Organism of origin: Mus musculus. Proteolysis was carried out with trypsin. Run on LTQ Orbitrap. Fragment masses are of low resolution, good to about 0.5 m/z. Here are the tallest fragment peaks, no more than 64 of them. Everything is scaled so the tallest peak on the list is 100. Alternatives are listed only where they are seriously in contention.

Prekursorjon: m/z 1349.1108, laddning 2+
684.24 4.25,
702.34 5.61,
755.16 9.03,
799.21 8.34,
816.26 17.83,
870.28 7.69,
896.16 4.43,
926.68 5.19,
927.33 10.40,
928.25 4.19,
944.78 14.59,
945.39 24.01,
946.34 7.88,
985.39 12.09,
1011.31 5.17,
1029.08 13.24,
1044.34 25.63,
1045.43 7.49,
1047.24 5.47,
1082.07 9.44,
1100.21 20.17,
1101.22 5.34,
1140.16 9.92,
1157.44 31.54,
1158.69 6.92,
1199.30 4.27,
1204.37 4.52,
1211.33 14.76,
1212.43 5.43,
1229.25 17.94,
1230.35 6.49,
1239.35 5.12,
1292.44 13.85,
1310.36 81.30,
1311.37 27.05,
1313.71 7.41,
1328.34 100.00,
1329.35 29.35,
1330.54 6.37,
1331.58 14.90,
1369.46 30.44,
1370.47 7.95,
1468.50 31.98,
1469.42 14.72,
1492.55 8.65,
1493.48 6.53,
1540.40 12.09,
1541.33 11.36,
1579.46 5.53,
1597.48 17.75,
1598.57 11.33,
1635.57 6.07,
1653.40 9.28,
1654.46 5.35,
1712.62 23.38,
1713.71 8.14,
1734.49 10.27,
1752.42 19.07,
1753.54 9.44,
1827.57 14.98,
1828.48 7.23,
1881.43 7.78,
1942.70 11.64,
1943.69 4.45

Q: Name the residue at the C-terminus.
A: K = lysine.

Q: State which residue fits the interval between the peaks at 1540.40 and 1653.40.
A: Peak-to-peak difference 113.00; matches leucine or isoleucine (L/I), residue mass 113.08.

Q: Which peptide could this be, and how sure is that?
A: APLATGEDDDDEVPDLVENFDEASK(+6.02)
Chance of being right: 99%
Other possibilities: none

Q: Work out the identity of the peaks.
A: 702.34 = y6, 816.26 = y7, 945.39 = y8, 1044.34 = y9, 1157.44 = y10, 1369.46 = y12, 1468.50 = y13, 1597.48 = y14, 1712.62 = y15, 1827.57 = y16, 1942.70 = y17, 755.16 = b8, 870.28 = b9, 985.39 = b10, 1100.21 = b11, 1229.25 = b12, 1328.34 = b13, 1540.40 = b15, 1653.40 = b16, 684.24 = y6-H2O, 1579.46 = y14-H2O, 1199.30 = y22-H2O 2+, 1211.33 = b12-H2O, 1310.36 = b13-H2O, 1635.57 = b16-H2O, 1734.49 = b17-H2O, 799.21 = y7-NH3 or y14 2+, 946.34 = y8 isotope, 1045.43 = y9 isotope, 1101.22 = b11 isotope, 1212.43 = b12-H2O isotope, 1230.35 = b12 isotope, 1311.37 = b13-H2O isotope, 1329.35 = b13 isotope, 1370.47 = y12 isotope, 1469.42 = y13 isotope, 1541.33 = b15 isotope, 1598.57 = y14 isotope, 1654.46 = b16 isotope, 1713.71 = y15 isotope, 1828.48 = y16 isotope, 1943.69 = y17 isotope

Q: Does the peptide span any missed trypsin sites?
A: It has none.

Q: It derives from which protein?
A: Transcription factor BTF3 (Btf3, Q64152), residues 176 to 200.

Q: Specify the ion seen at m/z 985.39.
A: mz=985.39; ion=b10; description=the first 10 residues (APLATGEDDD), charge 1+

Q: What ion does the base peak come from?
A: You are looking at b13 at m/z 1328.34, which corresponds to the first 13 residues (APLATGEDDDDEV), charge 1+.